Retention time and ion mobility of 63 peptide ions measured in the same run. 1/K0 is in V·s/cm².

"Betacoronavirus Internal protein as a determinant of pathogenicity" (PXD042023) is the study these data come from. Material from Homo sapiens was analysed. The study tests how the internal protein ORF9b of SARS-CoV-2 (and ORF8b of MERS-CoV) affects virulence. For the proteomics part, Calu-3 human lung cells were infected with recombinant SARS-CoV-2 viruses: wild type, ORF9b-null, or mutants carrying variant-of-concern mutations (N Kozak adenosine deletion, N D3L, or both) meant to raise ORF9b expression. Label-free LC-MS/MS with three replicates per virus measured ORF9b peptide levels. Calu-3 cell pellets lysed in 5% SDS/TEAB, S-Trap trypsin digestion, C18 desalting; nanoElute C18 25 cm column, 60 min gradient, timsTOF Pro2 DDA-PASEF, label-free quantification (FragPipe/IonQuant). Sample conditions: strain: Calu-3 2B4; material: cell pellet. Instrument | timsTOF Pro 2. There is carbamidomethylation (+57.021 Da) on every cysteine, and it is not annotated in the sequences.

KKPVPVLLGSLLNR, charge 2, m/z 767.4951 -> 1/K0 1.076, RT 36.7 min
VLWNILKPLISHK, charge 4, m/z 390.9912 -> 1/K0 0.739, RT 43.4 min
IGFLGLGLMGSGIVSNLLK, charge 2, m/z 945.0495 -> 1/K0 1.175, RT 58.1 min
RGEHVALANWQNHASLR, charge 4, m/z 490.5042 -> 1/K0 0.835, RT 21.4 min
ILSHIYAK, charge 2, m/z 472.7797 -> 1/K0 0.847, RT 15.4 min
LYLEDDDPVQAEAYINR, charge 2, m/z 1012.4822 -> 1/K0 1.202, RT 41.9 min
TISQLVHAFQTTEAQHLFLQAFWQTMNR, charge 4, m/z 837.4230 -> 1/K0 1.051, RT 54.5 min
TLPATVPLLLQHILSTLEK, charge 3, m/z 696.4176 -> 1/K0 0.908, RT 57.6 min
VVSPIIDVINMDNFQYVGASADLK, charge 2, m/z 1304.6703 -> 1/K0 1.354, RT 53.8 min
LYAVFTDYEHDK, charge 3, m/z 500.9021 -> 1/K0 0.815, RT 32.6 min
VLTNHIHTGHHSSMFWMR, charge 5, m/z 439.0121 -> 1/K0 0.786, RT 23.2 min
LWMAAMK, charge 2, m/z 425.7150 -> 1/K0 0.772, RT 31.0 min
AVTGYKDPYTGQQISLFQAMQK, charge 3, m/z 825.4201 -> 1/K0 1.040, RT 41.2 min
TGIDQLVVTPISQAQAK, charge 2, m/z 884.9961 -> 1/K0 1.132, RT 41.4 min
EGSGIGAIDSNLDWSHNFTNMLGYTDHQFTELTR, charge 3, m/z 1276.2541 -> 1/K0 1.310, RT 51.8 min
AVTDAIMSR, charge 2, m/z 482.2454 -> 1/K0 0.814, RT 24.5 min
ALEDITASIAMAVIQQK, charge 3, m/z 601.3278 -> 1/K0 0.931, RT 52.6 min
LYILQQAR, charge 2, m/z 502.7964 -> 1/K0 0.863, RT 28.9 min
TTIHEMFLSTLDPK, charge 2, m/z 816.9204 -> 1/K0 1.110, RT 40.1 min
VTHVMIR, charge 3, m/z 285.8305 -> 1/K0 0.669, RT 11.2 min
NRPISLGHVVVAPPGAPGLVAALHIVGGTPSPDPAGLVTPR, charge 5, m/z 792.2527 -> 1/K0 1.066, RT 48.8 min
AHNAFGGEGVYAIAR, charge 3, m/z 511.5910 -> 1/K0 0.854, RT 28.0 min
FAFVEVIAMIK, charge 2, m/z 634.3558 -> 1/K0 0.987, RT 53.3 min
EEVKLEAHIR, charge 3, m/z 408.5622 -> 1/K0 0.749, RT 17.1 min
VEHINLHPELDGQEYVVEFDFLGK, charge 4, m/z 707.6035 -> 1/K0 0.995, RT 47.6 min
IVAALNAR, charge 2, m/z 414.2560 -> 1/K0 0.788, RT 18.7 min
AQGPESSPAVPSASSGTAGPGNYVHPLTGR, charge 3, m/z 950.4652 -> 1/K0 1.063, RT 33.0 min
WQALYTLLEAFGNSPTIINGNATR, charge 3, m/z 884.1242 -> 1/K0 1.005, RT 56.6 min
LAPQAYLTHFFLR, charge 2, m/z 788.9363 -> 1/K0 1.136, RT 46.1 min
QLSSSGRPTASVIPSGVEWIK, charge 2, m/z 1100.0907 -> 1/K0 1.285, RT 39.5 min
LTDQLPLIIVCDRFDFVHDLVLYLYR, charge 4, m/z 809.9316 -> 1/K0 0.885, RT 58.4 min
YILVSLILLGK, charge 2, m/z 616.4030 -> 1/K0 0.992, RT 53.4 min
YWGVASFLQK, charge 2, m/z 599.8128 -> 1/K0 0.915, RT 43.7 min
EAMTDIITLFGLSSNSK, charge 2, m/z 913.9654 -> 1/K0 1.160, RT 53.6 min
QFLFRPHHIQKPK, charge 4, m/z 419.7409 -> 1/K0 0.755, RT 15.0 min
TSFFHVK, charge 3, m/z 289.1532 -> 1/K0 0.681, RT 19.1 min
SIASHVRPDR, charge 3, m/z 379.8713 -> 1/K0 0.737, RT 8.9 min
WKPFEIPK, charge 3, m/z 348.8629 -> 1/K0 0.723, RT 32.6 min
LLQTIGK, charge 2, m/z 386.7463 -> 1/K0 0.749, RT 18.8 min
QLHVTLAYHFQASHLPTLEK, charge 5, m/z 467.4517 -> 1/K0 0.846, RT 37.1 min
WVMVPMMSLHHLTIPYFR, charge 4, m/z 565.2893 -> 1/K0 0.910, RT 49.8 min
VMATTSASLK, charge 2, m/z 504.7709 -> 1/K0 0.818, RT 16.8 min
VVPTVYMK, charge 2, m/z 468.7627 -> 1/K0 0.830, RT 25.5 min
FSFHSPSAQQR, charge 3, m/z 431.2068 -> 1/K0 0.761, RT 18.4 min
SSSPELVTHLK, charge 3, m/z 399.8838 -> 1/K0 0.750, RT 20.1 min
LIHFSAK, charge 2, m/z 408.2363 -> 1/K0 0.775, RT 15.7 min
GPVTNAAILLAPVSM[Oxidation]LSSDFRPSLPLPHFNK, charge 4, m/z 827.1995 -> 1/K0 1.040, RT 53.2 min
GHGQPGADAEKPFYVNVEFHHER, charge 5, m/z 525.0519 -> 1/K0 0.817, RT 25.1 min
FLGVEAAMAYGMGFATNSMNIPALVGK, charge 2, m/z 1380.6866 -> 1/K0 1.445, RT 57.3 min
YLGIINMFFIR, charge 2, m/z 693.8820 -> 1/K0 0.985, RT 55.4 min
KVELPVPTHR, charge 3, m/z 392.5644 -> 1/K0 0.747, RT 18.8 min
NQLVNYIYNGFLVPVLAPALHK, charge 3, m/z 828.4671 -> 1/K0 1.092, RT 55.0 min
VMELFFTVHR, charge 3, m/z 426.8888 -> 1/K0 0.763, RT 40.4 min
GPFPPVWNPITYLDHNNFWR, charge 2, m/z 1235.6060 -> 1/K0 1.300, RT 54.0 min
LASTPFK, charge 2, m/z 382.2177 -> 1/K0 0.742, RT 18.7 min
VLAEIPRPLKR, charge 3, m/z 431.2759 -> 1/K0 0.763, RT 23.2 min
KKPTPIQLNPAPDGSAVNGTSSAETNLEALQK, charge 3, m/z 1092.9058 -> 1/K0 1.080, RT 35.2 min
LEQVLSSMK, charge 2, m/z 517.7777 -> 1/K0 0.859, RT 25.6 min
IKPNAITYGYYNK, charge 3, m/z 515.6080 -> 1/K0 0.794, RT 24.4 min
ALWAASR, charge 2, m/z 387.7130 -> 1/K0 0.753, RT 20.4 min
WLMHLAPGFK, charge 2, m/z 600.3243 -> 1/K0 0.944, RT 38.4 min
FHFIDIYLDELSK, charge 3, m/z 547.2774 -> 1/K0 0.804, RT 48.8 min
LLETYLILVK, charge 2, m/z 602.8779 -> 1/K0 0.958, RT 47.2 min